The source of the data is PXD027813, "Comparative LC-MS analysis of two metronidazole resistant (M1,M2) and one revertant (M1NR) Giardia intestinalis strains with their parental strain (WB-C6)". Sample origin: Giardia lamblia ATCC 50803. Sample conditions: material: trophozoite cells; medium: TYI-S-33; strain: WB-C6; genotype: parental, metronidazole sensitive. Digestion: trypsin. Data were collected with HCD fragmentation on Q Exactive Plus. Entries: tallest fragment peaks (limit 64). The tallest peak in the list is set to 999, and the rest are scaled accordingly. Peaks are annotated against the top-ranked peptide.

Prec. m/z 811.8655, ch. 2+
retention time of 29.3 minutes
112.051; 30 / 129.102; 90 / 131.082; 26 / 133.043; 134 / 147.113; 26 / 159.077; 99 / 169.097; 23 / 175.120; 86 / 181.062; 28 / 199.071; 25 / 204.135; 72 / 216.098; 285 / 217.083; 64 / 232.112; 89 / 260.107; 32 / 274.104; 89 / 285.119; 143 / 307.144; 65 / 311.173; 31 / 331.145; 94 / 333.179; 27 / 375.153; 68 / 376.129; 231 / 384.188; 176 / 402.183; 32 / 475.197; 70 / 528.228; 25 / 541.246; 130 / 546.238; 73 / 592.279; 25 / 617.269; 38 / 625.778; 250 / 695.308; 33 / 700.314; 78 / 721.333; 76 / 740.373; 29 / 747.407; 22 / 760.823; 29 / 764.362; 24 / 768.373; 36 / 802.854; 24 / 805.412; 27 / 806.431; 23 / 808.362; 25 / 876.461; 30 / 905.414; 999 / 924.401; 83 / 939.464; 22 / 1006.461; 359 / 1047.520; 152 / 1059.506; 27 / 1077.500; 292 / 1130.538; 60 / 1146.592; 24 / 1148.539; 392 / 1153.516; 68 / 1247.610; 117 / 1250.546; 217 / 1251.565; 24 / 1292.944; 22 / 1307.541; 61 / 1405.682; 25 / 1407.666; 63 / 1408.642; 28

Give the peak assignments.
Imm-C(cam) = 133.043; y1 = 175.120; b2-NH3 = 199.071; b2 = 216.098; int. C(cam)V-CO = 232.112; int. C(cam)V = 260.107; int. C(cam)VA = 331.145; b3 = 376.129; int. C(cam)VAA = 402.183; b4 = 475.197; b5-H2O = 528.228; b5 = 546.238; b6 = 617.269; b7-H2O = 700.314; y6 = 721.333; precursor-H2O(2+) = 802.854; y7 = 808.362; y8 = 905.414; y9 = 1006.461; y10 = 1077.500; y11-H2O = 1130.538; y11 = 1148.539; y12 = 1247.610

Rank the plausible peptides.
SQC(cam)VAATPSPTSC(cam)TR
Certainty: secure

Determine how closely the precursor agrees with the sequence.
m/z calculated: 811.8667. Resulting error: -1.5 ppm.

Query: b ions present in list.
b2, b3, b4, b5 and b6.

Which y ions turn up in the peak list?
y1, y6, y7, y8, y9, y10, y11 and y12.